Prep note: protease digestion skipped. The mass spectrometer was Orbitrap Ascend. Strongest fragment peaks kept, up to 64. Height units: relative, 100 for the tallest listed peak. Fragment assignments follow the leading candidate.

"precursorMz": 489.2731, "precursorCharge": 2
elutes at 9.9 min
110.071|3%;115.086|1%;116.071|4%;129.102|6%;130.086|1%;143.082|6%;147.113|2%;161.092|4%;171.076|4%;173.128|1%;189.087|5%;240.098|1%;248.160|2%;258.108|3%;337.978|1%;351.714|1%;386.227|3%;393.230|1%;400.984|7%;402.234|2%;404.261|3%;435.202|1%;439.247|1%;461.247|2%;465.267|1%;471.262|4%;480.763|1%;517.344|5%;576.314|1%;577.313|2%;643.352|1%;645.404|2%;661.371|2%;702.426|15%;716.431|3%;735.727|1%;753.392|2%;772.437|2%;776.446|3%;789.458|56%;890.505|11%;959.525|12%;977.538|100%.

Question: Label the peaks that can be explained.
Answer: 147.113: y1, 248.160: y2, 404.261: y3, 517.344: y4, 645.404: y5, 702.426: y6, 351.714: y6^2, 789.458: y7, 890.505: y8, 189.087: b2, 129.102: y1-H2O, 130.086: y1-NH3, 772.437: y7-NH3, 386.227: y7-H2O^2, 171.076: b2-H2O, 258.108: b3-H2O, 161.092: a2, 480.763: parent-NH3^2, 977.538: parent

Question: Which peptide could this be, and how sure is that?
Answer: STSGQIRTK
Chance of being right: 99%

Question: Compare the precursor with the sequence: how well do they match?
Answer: +1.5 ppm, based on a calculated m/z of 489.2724.

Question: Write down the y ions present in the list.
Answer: y1, y2, y3, y4, y5, y6, y7 and y8.